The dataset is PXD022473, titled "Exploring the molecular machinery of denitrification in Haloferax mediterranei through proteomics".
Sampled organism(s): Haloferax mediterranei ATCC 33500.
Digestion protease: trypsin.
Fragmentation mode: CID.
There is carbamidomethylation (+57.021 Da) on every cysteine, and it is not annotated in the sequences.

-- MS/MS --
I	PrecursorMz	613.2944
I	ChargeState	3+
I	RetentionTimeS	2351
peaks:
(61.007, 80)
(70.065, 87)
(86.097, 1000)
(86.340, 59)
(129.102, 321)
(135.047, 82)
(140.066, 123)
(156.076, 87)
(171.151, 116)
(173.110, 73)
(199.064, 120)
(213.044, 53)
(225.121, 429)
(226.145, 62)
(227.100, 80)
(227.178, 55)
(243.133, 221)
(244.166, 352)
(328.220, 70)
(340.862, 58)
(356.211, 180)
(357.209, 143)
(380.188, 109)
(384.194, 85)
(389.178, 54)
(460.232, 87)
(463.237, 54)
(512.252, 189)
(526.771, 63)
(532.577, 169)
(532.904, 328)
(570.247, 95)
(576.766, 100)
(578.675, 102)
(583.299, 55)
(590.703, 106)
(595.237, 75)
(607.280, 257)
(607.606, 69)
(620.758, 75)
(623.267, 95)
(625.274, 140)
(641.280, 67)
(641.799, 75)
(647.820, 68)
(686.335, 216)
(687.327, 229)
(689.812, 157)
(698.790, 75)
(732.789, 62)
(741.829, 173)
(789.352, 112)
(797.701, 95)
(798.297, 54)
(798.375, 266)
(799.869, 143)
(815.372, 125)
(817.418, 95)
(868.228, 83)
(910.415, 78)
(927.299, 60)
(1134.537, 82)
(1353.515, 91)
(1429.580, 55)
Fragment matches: 70.065 P immonium, 86.097 L/I immonium, 129.102 y1-H2O, 225.121 b2-H2O, 227.100 internal-EP, 243.133 b2, 244.166 y2, 328.220 a3, 356.211 b3, 460.232 y4, 512.252 b9++, 576.766 y10++, 607.280 prec-H2O+++, 686.335 y6, 689.812 y12-NH3++, 741.829 y13++, 789.352 b14-NH3++, 798.375 y14++, 815.372 y7, 1134.537 b10-H2O
Candidate peptides:
- [Acetyl]-SILSDKEHAEPESEPK | 0.90
Modified residues: acetylation on the N-terminus; Calculated mass: 1836.8741 Da; Mass error: -6.9 ppm; Explained intensity: 52%; Backbone bonds with an ion: 7 of 15; Protein's organism: Haloferax mediterranei; Measured neutral mass: 1836.861 Da; Stretches of unproven order: S1-I2, S4-K6, E7-A9, P11-E12, S13-E14, P15-K16